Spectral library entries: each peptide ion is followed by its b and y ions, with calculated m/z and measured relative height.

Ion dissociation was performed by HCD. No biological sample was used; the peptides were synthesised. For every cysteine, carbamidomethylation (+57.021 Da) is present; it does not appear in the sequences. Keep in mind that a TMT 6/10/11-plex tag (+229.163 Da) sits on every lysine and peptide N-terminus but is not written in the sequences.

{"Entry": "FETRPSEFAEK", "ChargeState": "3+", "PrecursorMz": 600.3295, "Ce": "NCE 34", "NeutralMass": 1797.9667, "mz_array": [376.276,377.239,382.219,505.318,506.281,518.779,538.782,576.355,607.329,647.354,711.875,712.356,723.424,852.466,939.498,1036.551], "intensity_array": [46.0,11.0,50.0,29.0,63.0,11.0,23.0,42.0,10.0,100.0,21.0,36.0,38.0,13.0,10.0,25.0], "ion": ["y1","b1","b4^2","y2","b2","y7^2","b7^2","y3","b3","y9^2","y10^2","b10^2","y4","y5","y6","y7"]}

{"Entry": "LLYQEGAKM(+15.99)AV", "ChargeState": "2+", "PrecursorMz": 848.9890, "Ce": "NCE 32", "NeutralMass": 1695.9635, "mz_array": [336.159,343.254,456.338,619.402,681.413,693.417,747.460,754.931,764.454,790.450,821.475,876.503,933.524,950.518,1004.561,1078.576,1241.640,1354.724], "intensity_array": [2.0,100.0,82.0,41.0,60.0,7.0,26.0,26.0,3.0,24.0,22.0,31.0,8.0,13.0,11.0,11.0,14.0,12.0], "ion": ["y3","b1","b2","b3","b8^2","y4","b4","b9^2","y5","b10^2","y6","b5","b6","y7","b7","y8","y9","y10"]}

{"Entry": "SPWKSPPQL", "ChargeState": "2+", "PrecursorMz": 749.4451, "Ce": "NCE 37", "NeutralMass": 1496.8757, "mz_array": [260.160,317.202,357.213,414.255,454.266,479.300,522.816,541.298,571.342,591.348,600.334,619.869,683.898,898.556,957.592,1044.624,1084.635,1181.688], "intensity_array": [4.0,64.0,33.0,1.0,100.0,32.0,69.0,5.0,9.0,8.0,9.0,2.0,19.0,6.0,15.0,12.0,2.0,16.0], "ion": ["y2","b1","y3","b2","y4","b4^2","b5^2","y5","b6^2","y8^2","b3","b7^2","b8^2","y6","b4","b5","y7","y8"]}

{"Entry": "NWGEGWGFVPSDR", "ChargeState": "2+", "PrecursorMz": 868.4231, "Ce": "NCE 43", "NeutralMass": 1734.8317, "mz_array": [175.119,290.146,344.213,377.178,474.231,530.292,573.299,587.314,716.357,720.367,773.378,777.389,959.457,963.468,1016.479,1020.490,1163.547,1206.554,1392.633], "intensity_array": [100.0,7.0,81.0,3.0,43.0,15.0,6.0,13.0,17.0,3.0,18.0,7.0,5.0,2.0,18.0,9.0,4.0,4.0,2.0], "ion": ["y1","y2","b1","y3","y4","b2","y5","b3","b4","y6","b5","y7","b6","y8","b7","y9","b8","y11","y12"]}

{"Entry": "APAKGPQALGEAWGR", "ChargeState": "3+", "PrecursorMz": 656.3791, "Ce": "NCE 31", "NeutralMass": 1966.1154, "mz_array": [175.119,232.140,301.207,413.781,418.220,442.292,469.297,489.257,542.780,554.848,590.366,618.299,646.908,675.321,739.940,749.920,775.459,785.439,788.405,833.965,859.442,868.498,883.577,897.009,987.501,1084.553,1141.575], "intensity_array": [10.0,3.0,43.0,13.0,2.0,12.0,2.0,18.0,2.0,15.0,18.0,1.0,17.0,11.0,36.0,7.0,30.0,3.0,8.0,100.0,9.0,7.0,1.0,13.0,2.0,6.0,10.0], "ion": ["y1","y2","b1","b4^2","y3","b5^2","b3","y4","y10^2","b7^2","b8^2","y5","b9^2","y6","b11^2","y12^2","b12^2","y13^2","y7","y14^2","y8","b13^2","b5","b14^2","y9","y10","y11"]}

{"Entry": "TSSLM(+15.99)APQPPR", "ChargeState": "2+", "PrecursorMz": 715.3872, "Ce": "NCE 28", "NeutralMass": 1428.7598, "mz_array": [175.119,331.218,369.224,418.250,505.282,594.336,618.366,665.373,765.401,836.439,1061.550], "intensity_array": [40.0,80.0,100.0,40.0,60.0,80.0,80.0,60.0,40.0,40.0,40.0], "ion": ["y1","b1","y3","b2","b3","y5","b4","y6","b5","b6","b8"]}

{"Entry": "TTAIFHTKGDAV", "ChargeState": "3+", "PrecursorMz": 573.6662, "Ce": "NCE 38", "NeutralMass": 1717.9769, "mz_array": [118.086,189.123,331.218,432.266,450.761,478.772,501.285,503.303,552.306,616.387,694.890,718.430,763.455,765.938,801.456,819.477,900.514,956.536,1103.605], "intensity_array": [2.0,2.0,5.0,11.0,14.0,18.0,14.0,79.0,6.0,100.0,1.0,26.0,70.0,2.0,7.0,47.0,2.0,15.0,6.0], "ion": ["y1","y2","b1","b2","b6^2","y7^2","b7^2","b3","y8^2","b4","y11^2","y5","b5","b10^2","b11^2","y6","b6","y7","y8"]}